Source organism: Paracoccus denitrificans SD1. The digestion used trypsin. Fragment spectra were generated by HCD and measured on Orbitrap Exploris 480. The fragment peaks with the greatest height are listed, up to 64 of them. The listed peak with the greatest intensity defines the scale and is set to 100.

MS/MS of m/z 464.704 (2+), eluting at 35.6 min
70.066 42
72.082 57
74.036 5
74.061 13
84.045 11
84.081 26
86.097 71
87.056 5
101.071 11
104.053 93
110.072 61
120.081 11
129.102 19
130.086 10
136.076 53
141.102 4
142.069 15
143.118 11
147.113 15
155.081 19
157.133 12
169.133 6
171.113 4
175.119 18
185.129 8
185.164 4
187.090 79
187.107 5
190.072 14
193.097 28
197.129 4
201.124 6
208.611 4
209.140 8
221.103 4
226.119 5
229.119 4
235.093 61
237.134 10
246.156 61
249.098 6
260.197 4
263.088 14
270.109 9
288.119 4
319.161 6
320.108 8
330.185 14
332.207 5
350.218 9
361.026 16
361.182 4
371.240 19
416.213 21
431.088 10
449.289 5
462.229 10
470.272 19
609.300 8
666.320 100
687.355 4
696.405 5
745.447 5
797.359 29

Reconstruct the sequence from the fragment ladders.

The precursor, m/z 464.704 with charge state 2+, has neutral mass 927.393 Da.

y series, read from the C-terminus, starting from water plus a proton (19.018):
y1 175.119: +156.101 = R
y2 246.156: +71.037 = A
y3 361.182: +115.026 = D
y4 462.229: +101.047 = T
y5 609.300: +147.071 = F
y6 666.320: +57.020 = G
y7 797.359: +131.039 = M
From the final y ion to the full peptide (MH+): 131.04 = M

Reading the b ions from the N-terminus, with a proton (1.007) as the start:
b2 263.088: +262.081 = a gap consistent with D + F, or D + M(+15.99), or M + M
b3 320.108: +57.020 = G

matched_peptide = MMGFTDAR; calculated_mass = 927.394 Da.

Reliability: 99%
Peak annotations: y(1) at 175.119, y(2) at 246.156, y(3) at 361.182, y(4) at 462.229, y(5) at 609.300, y(6) at 666.320, y(7) at 797.359, b(2) at 263.088, b(3) at 320.108, a(2) at 235.093, internal-TDA-H2O at 270.109, internal-TDA at 288.119, T immonium at 74.061, M immonium at 104.053, F immonium at 120.081